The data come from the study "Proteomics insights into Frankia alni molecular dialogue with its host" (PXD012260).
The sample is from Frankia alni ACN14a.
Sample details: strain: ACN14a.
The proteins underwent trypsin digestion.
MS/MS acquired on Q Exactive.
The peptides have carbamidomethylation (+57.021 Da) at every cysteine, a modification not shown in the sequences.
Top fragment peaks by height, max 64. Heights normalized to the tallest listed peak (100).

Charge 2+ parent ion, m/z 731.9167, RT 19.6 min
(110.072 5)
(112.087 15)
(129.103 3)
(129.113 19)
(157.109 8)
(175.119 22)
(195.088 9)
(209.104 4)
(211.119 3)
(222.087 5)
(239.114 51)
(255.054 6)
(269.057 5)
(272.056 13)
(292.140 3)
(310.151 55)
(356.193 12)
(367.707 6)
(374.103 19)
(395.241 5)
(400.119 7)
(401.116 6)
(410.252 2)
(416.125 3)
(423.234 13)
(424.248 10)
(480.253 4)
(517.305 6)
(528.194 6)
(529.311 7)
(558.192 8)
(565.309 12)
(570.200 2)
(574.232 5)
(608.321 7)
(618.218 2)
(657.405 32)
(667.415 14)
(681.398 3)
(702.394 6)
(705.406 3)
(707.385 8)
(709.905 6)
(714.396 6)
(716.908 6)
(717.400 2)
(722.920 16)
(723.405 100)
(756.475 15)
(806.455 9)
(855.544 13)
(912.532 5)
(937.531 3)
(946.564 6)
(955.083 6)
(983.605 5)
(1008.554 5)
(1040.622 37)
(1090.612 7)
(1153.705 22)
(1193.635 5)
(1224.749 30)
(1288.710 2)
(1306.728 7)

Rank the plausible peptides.
1. RLNAAHALVGSPTR, almost certain

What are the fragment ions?
110.072  imm H
112.087  imm R-NH3
129.113  a1
157.109  y1-H2O
175.119  y1
356.193  y3-NH3
367.707  b7++
424.248  b8++
722.920  prec-H2O++
723.405  prec-NH3++
937.531  y9
946.564  b9
1008.554  y10
1090.612  b11
1193.635  y12
1288.710  b13
1306.728  y13

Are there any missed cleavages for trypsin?
No cut occurred after R1, so the count is 1.